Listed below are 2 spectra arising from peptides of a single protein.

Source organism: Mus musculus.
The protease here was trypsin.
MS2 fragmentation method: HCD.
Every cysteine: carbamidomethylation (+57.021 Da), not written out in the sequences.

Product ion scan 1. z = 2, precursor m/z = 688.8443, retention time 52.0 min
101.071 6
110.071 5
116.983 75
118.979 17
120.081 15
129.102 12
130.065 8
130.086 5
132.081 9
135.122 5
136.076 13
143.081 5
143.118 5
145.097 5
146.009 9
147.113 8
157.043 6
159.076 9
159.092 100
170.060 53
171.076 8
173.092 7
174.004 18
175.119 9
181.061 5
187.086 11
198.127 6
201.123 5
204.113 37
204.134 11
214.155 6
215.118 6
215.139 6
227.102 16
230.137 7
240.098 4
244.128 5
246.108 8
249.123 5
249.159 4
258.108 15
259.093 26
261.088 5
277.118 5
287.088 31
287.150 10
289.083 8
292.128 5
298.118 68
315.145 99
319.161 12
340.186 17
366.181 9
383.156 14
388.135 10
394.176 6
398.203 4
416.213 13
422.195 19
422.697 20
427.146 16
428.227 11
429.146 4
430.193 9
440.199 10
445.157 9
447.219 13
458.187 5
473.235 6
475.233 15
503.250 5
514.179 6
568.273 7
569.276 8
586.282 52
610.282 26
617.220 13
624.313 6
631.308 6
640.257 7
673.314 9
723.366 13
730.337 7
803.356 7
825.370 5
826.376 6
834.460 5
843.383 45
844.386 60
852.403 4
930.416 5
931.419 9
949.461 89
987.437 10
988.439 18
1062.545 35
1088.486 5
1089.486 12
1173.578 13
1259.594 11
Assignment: WQLPEIYQGDK
Probability correct: 99%
Peak labels:
  101.07 immonium Q
  129.10 y1-H2O
  130.09 y1-NH3
  136.08 immonium Y
  147.11 y1
  159.09 immonium W
  244.13 y2-H2O
  287.15 a2
  298.12 b2-NH3
  315.15 b2
  319.16 y3
  340.19 internal-LPE
  428.23 b3
  430.19 y4-NH3
  447.22 y4
  475.23 y8++
  503.25 internal-PEIY
  610.28 y5
  631.31 internal-PEIYQ
  723.37 y6
  852.40 y7
  949.46 y8
  1062.55 y9
  1173.58 y10-NH3

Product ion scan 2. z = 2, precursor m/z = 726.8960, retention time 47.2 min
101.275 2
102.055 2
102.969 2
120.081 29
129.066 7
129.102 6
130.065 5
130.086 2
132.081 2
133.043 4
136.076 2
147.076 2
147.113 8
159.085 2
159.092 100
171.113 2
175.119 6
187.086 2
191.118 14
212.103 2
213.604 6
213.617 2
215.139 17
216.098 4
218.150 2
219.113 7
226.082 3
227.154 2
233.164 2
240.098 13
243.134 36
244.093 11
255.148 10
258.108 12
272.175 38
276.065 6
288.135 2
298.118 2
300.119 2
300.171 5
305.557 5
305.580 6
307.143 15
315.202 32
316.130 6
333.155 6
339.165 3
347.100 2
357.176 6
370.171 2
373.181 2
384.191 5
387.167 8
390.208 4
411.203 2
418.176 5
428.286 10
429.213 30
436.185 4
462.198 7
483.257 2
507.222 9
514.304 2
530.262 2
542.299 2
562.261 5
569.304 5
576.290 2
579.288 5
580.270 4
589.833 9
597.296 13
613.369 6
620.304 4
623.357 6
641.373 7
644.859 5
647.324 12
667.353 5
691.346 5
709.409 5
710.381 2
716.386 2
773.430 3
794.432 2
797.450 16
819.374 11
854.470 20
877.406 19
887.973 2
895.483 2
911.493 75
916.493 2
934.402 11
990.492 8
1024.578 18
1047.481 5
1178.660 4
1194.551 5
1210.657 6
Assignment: LEWIGGPSGQLPAK
Probability correct: 99%
Peak labels:
  102.06 immonium E
  129.10 y1-H2O
  130.09 y1-NH3
  147.11 y1
  159.09 immonium W
  171.11 internal-IG
  212.10 internal-GGP
  215.14 a2
  218.15 y2
  243.13 b2
  272.18 internal-WI-CO
  288.14 internal-EW-CO
  298.12 internal-EW-H2O
  300.17 internal-WI
  315.20 y3
  316.13 internal-EW
  370.17 internal-PSGQ
  411.20 b3-H2O
  428.29 y4
  429.21 b3
  483.26 internal-PSGQL
  514.30 a4
  542.30 b4
  613.37 y6
  797.45 y8
  854.47 y9
  911.49 y10
  1024.58 y11
  1210.66 y12

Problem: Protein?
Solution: Basement membrane-specific heparan sulfate proteoglycan core protein (Hspg2, Q05793).